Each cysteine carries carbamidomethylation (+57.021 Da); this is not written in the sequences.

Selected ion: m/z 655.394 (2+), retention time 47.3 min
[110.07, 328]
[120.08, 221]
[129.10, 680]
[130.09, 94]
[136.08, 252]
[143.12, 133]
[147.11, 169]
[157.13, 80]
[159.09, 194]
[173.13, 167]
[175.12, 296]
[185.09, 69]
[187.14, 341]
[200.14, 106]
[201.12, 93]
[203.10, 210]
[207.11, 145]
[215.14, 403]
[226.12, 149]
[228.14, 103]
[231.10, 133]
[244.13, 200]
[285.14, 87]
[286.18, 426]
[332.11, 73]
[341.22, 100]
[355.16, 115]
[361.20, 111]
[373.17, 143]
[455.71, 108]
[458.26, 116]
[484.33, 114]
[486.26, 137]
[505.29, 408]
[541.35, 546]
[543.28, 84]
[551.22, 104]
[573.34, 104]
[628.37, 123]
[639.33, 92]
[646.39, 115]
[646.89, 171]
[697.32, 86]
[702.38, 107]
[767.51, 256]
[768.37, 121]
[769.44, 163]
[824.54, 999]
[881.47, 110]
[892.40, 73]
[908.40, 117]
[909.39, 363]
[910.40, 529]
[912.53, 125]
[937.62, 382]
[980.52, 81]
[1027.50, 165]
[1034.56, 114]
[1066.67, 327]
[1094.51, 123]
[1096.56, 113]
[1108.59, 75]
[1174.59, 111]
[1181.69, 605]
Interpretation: KDELGILGPVIR 99%
Mods: none; Molecular formula: C59H104N16O17; Calculated mass: 1308.7765 Da; Intensity explained: 39%; Bond coverage: 8 of 11; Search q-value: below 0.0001; Measured neutral mass: 1308.773 Da; Order not fixed by the main ion series: P9-I11
Ions assigned:
mz,ion
175.12,y1
484.33,y4
541.35,y5
767.51,y7
824.54,y8
937.62,y9
1066.67,y10
1181.69,y11
244.13,b2
373.17,b3
486.26,b4
543.28,b5
769.44,b7
226.12,b2-H2O
355.16,b3-H2O
639.33,b6-NH3
458.26,a4
646.39,p-H2O++
646.89,p-NH3++
341.22,int GILG

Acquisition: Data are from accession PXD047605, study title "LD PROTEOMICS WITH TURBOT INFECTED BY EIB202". Taxon: Scophthalmus maximus. The peptides result from digestion with trypsin. For these measurements the instrument was Q Exactive HF and fragmentation was done by HCD.